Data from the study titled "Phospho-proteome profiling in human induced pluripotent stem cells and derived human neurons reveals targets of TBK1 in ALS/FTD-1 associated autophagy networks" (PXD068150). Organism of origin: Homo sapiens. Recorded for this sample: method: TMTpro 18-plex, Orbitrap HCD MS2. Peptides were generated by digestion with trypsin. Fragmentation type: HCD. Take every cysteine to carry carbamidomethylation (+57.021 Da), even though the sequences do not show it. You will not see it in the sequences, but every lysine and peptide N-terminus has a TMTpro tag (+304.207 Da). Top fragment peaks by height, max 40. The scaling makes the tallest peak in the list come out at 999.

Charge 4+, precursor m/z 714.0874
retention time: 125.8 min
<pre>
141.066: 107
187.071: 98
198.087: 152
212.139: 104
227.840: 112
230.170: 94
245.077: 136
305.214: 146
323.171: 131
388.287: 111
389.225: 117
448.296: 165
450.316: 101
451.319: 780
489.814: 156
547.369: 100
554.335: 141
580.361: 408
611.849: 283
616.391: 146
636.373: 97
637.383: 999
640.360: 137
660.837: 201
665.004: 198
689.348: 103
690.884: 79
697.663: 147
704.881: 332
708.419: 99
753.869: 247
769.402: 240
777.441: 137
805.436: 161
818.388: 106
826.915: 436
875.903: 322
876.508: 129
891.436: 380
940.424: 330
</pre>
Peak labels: y3 637.383 | y1 451.319 | b10-H3PO4 2+ 826.915 | y2 580.361 | b11-H3PO4 2+ 891.436 | b8-H3PO4 2+ 704.881 | b11 2+ 940.424 | b10 2+ 875.903 | b6-H3PO4 2+ 611.849 | b8 2+ 753.869 | b9-H3PO4 2+ 769.402 | b6 2+ 660.837 | b3 2+ 448.296 | b4-H3PO4 2+ 489.814 | tag ion 305.214 | b5-H3PO4 2+ 554.335 | b7-H3PO4 2+ 640.360 | y5-H3PO4 777.441 | internal ED 245.077 | y6-H3PO4 876.508 | y5-H3PO4 2+ 389.225 | b9 2+ 818.388 | b7 2+ 689.348 | y4 708.419 | internal GE 187.071
First choice: SKAT[Phospho]EDGEEDEVS[Phospho]AGEK (60%) or S[Phospho]KATEDGEEDEVS[Phospho]AGEK (40%)
The peaks do not settle the modification site.
Organism: Homo sapiens; Observed mass: 2852.320 Da